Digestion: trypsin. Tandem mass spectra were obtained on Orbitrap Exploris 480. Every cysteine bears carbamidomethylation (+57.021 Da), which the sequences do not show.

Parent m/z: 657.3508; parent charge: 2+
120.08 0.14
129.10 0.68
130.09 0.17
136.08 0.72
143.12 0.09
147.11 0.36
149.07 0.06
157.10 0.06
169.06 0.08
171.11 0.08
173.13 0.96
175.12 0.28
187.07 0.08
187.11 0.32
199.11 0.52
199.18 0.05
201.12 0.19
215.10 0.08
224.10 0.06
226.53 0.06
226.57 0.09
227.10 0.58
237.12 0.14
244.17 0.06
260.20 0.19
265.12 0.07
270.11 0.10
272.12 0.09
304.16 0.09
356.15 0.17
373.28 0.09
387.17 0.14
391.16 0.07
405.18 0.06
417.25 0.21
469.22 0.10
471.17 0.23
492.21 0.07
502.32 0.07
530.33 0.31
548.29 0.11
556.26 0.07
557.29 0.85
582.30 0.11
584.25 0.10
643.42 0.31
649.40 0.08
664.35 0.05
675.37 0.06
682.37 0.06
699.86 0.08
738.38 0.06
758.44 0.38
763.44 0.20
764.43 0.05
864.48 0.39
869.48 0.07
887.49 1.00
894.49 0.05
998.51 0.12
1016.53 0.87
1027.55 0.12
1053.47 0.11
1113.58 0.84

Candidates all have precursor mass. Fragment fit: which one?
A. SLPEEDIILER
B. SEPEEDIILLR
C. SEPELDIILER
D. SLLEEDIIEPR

Option A. Matched b and y fragment ions: 12 for A, 1 for B, 7 for C and 4 for D.

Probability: 0.99
Peak identities:
887.49  y7
173.13  a2
1016.53  y8
557.29  y9(2+)
1113.58  y9
227.10  int. PE
199.11  int. PE-CO
758.44  y6
530.33  y4
643.42  y5
175.12  y1
471.17  int. PEED
417.25  y3
201.12  b2
356.15  int. PEE
998.51  y8-H2O
548.29  y9-H2O(2+)
304.16  y2
869.48  y7-H2O
556.26  b5